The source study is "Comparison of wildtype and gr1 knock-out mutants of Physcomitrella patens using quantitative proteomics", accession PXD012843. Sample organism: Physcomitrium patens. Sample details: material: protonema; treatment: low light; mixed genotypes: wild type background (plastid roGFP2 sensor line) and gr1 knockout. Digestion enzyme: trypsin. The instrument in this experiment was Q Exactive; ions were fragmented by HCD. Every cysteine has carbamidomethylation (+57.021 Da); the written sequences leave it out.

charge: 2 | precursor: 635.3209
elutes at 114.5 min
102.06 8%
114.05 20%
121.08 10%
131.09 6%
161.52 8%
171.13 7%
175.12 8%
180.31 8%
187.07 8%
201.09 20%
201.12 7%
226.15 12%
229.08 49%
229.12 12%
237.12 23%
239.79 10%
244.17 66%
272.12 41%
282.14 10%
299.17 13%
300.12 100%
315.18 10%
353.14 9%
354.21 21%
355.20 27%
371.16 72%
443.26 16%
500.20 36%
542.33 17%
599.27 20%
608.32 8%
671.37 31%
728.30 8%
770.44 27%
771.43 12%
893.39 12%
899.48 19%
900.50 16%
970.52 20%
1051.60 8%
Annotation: 244.17 [y2] | 443.26 [y4] | 542.33 [y5] | 671.37 [y6] | 770.44 [y7] | 899.48 [y8] | 970.52 [y9] | 114.05 [b1] | 229.08 [b2] | 300.12 [b3] | 371.16 [b4] | 500.20 [b5] | 599.27 [b6] | 728.30 [b7] | 226.15 [y2-H2O] | 354.21 [y3-H2O] | 355.20 [y3-NH3] | 353.14 [b4-H2O] | 201.09 [a2] | 272.12 [a3] | 187.07 [internal DA] | 201.12 [internal EV-CO] | 229.12 [internal EV] | 299.17 [internal VAQ] | 102.06 [immonium E]
Possible identities: {"(+42.01)-ADAAEVEVAQPK": 0.99}
Formula: C54H88N14O21
Error: +1.9 ppm
Matched intensity: 81%
Bond coverage: 9 of 11
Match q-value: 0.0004
Protein match: 40S ribosomal protein S15 (LOC112280937, A0A2K1KNJ3)
Residues: 86-97
Taxon: Physcomitrium patens
Neutral mass: 1268.627 Da
Residues the ladder does not order: A9-Q10, P11-K12